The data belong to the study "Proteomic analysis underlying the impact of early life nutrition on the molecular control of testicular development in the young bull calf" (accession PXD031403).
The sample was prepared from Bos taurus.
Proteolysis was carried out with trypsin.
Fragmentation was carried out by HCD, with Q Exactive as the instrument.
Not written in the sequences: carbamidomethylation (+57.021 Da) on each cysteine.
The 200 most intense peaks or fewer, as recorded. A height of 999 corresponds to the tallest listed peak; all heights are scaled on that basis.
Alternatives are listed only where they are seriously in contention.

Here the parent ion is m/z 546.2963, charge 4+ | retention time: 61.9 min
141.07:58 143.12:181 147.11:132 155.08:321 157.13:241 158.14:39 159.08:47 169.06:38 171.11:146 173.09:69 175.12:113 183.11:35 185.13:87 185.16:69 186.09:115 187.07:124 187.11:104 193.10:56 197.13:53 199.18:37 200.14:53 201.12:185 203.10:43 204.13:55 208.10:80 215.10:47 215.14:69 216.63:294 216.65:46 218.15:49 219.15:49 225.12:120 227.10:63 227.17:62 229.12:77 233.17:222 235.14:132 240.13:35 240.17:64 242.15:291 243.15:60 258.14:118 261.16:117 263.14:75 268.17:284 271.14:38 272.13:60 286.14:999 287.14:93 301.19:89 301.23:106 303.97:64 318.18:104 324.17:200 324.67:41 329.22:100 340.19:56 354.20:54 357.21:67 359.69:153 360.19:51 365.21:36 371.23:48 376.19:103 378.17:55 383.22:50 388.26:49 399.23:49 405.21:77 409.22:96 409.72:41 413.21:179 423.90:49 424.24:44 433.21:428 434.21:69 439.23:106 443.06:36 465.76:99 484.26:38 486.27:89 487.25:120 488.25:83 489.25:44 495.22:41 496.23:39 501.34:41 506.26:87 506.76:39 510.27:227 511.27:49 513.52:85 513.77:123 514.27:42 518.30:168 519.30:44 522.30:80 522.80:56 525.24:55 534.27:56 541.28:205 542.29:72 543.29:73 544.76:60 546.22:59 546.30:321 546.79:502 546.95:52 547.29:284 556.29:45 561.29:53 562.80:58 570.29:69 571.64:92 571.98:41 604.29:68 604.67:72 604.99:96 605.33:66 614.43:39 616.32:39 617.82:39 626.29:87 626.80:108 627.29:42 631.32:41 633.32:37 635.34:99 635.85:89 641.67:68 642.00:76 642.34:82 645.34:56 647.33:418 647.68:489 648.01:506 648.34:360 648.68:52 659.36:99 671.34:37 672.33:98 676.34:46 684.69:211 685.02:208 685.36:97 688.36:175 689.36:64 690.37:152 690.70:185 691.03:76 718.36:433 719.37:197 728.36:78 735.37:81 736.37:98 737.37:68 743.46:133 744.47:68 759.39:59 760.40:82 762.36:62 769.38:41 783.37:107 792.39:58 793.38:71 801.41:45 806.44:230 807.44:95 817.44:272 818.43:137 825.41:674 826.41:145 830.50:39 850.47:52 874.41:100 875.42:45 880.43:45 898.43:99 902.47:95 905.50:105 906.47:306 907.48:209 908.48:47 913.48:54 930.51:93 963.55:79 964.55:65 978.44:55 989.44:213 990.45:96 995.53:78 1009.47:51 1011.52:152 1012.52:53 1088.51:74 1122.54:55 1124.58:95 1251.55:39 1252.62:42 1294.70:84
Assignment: LQEVGRTEPELLVAHAYTR
Estimated confidence: 99%
Next best: none
Elemental formula: C96H156N28O30 | Calculated mass: 2181.1542 Da | Precursor error: +0.9 ppm | Matched intensity: 31% | Backbone bonds with an ion: 13 of 18 | From protein: Heme oxygenase 1 (HMOX1, Q5E9F2) | Taxon: Bos taurus | Observed mass: 2181.156 Da | Order taken from the database: G5-E8, P9-E10, Y17-T18
Fragment annotation: 175.12 y(1), 439.23 y(3), 510.27 y(4), 647.33 y(5), 324.17 y(5)^2, 718.36 y(6), 359.69 y(6)^2, 817.44 y(7), 409.22 y(7)^2, 930.51 y(8), 465.76 y(8)^2, 522.30 y(9)^2, 635.34 y(11)^2, 423.90 y(11)^3, 571.64 y(15)^3, 604.67 y(16)^3, 647.68 y(17)^3, 690.37 y(18)^3, 242.15 b(2), 913.48 b(8), 570.29 b(10)^2, 225.12 b(2)-NH3, 1122.54 b(10)-NH3, 561.29 b(10)-H2O^2, 617.82 b(11)-H2O^2, 995.53 b(18)-H2O^2, 286.14 int(EVG), 340.19 int(PEL), 243.15 b(2)+i, 287.14 int(EVG)+i, 324.67 y(5)^2+i, 360.19 y(6)^2+i, 409.72 y(7)^2+i, 424.24 y(11)^3+i, 511.27 y(4)+i, 522.80 y(9)^2+i, 571.98 y(15)^3+i, 648.01 y(17)^3+i, 648.34 y(17)^3+2i, 648.68 y(17)^3+3i, 690.70 y(18)^3+i, 691.03 y(18)^3+2i, 719.37 y(6)+i